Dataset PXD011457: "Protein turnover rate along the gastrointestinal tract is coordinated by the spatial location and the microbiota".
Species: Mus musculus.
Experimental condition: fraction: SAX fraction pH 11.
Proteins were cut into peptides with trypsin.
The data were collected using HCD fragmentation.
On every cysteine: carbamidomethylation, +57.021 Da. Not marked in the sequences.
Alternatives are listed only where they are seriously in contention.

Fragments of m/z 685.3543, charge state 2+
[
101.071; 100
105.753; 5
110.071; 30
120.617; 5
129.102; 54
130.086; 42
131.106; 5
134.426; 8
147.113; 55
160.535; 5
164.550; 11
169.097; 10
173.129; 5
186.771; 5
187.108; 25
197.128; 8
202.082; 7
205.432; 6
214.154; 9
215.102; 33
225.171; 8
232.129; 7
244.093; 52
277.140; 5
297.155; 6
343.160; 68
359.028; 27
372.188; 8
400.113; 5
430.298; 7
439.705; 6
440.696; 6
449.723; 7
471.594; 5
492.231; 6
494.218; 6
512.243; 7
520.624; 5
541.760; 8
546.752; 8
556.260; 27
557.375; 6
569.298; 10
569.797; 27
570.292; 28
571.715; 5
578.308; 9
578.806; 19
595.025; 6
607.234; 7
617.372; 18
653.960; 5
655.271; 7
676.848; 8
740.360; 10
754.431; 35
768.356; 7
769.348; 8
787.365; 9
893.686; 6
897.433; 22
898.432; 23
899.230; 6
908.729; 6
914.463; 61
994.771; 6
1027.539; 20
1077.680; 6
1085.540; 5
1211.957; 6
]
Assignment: VDQICHRNSIK
Chance of being right: 0.99
Runners-up: nothing close
Precursor mass error: +0.6 ppm
Bonds covered: 7 of 10
Protein match: SUMO-activating enzyme subunit 1 (Sae1, Q9R1T2)
Location: 146-156
Taxon: Mus musculus
Measured neutral mass: 1368.694 Da
Stretches of unproven order: V1-D2, R7-N8, S9-I10
Peak identities:
ion	m/z
y1 +K	147.113
y5	617.372
y6 +H	754.431
y7 +C	914.463
y8 +I	1027.539
y9^2+ +Q	578.308
b2 +VD	215.102
b3 +Q	343.160
b8^2+	512.243
y1-H2O	129.102
y1-NH3	130.086
y7-NH3	897.433
y9-H2O^2+	569.298
y9-NH3^2+	569.797
b9-H2O^2+	546.752
a2	187.108
internal NS	202.082
internal DQ	244.093
immonium Q	101.071
immonium H	110.071
y7-NH3 13C	898.432